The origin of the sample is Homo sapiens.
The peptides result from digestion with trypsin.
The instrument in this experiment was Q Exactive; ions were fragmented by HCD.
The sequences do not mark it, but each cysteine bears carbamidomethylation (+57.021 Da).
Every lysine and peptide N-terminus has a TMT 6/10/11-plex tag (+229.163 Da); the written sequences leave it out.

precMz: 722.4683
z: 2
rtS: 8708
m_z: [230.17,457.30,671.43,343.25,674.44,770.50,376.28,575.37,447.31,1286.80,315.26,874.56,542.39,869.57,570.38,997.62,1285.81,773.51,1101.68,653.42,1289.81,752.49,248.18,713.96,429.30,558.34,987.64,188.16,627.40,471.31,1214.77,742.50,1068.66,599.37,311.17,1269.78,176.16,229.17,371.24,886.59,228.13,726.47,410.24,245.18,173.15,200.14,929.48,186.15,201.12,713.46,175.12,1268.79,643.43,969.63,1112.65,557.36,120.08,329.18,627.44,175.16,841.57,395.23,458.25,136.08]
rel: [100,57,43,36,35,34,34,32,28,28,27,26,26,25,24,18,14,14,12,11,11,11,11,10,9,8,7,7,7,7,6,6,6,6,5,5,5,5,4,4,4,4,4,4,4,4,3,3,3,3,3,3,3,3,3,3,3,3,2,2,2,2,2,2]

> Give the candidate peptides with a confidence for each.
- LNITVVQAK (prob. 99%)

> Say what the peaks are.
200.14 NI-CO internal, 201.12 TV internal, 228.13 NI internal, 230.17 cleaved tag, 311.17 NIT-H2O internal, 315.26 a1, 329.18 NIT internal, 343.25 b1, 376.28 y1, 429.30 a2, 447.31 y2, 457.30 b2, 542.39 a3, 557.36 y3-H2O, 558.34 y3-NH3, 570.38 b3, 575.37 y3, 643.43 a4, 653.42 b4-H2O, 671.43 b4, 674.44 y4, 713.46 precursor-H2O²⁺, 713.96 precursor-NH3²⁺, 742.50 a5, 752.49 b5-H2O, 770.50 b5, 773.51 y5, 841.57 a6, 869.57 b6, 874.56 y6, 969.63 y7-H2O, 987.64 y7, 997.62 b7, 1068.66 b8, 1101.68 y8